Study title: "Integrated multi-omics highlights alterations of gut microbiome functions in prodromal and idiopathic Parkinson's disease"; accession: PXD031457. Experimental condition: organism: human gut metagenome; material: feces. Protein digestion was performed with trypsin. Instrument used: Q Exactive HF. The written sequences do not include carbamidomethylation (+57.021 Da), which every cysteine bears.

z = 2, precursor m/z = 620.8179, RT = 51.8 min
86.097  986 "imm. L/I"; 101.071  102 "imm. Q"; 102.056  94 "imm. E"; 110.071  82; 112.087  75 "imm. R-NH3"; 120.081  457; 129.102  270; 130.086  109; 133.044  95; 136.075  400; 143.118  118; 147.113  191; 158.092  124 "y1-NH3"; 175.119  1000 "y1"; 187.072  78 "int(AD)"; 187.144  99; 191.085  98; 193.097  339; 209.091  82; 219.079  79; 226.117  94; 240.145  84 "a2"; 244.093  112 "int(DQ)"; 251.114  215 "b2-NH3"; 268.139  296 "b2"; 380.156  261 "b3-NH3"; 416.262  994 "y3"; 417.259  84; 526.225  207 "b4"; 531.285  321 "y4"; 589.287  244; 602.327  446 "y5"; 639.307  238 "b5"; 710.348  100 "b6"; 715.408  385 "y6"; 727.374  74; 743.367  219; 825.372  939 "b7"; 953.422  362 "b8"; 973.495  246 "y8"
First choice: [Gln->pyro-Glu]-QREELADQIR
Conf.: confident, 99%
Molecular formula: C51H85N17O19; Intensity explained: 71%; Bond coverage: 7 of 9; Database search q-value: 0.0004; Precursor neutral mass: 1239.621 Da